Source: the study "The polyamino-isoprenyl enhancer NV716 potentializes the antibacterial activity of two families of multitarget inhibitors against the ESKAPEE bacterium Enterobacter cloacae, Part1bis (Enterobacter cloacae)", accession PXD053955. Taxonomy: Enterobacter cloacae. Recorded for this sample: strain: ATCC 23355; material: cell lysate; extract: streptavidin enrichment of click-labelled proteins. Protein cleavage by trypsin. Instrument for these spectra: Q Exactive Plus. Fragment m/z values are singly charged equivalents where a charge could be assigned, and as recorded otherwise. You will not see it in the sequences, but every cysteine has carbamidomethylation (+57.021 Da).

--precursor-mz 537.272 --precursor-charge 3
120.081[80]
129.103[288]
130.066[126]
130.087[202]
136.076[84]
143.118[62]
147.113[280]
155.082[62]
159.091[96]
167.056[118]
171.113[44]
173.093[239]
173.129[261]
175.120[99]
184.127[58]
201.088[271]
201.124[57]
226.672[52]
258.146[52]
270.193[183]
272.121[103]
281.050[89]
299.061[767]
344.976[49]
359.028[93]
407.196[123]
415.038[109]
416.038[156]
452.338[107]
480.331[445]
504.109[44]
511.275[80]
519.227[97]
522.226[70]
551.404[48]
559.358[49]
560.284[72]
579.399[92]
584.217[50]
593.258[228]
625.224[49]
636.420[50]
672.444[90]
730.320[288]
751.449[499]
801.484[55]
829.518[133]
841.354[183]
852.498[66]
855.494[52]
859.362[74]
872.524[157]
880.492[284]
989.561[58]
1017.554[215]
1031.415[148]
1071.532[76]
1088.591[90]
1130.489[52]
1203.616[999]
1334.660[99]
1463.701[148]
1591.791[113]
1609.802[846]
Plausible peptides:
  RIPIVGDEHADMEK | 99%
Theoretical neutral mass: 1608.7930 Da
Intensity explained: 62%
Cleavages seen: 12 of 13
Peak identities: 129.103: y1-H2O, 130.066: y2-NH3^2, 130.087: y1-NH3, 147.113: y1, 175.120: b3-H2O^2, 184.127: b3^2, 258.146: y2-H2O, 270.193: b2, 407.196: y3, 452.338: a4, 480.331: b4, 522.226: y4, 551.404: a5, 579.399: b5, 593.258: y5, 636.420: b6, 730.320: y6, 751.449: b7, 841.354: y7-H2O, 852.498: a8, 859.362: y7, 880.492: b8, 989.561: a9, 1017.554: b9, 1031.415: y9, 1088.591: b10, 1130.489: y10, 1203.616: b11, 1334.660: b12, 1463.701: b13, 1609.802: p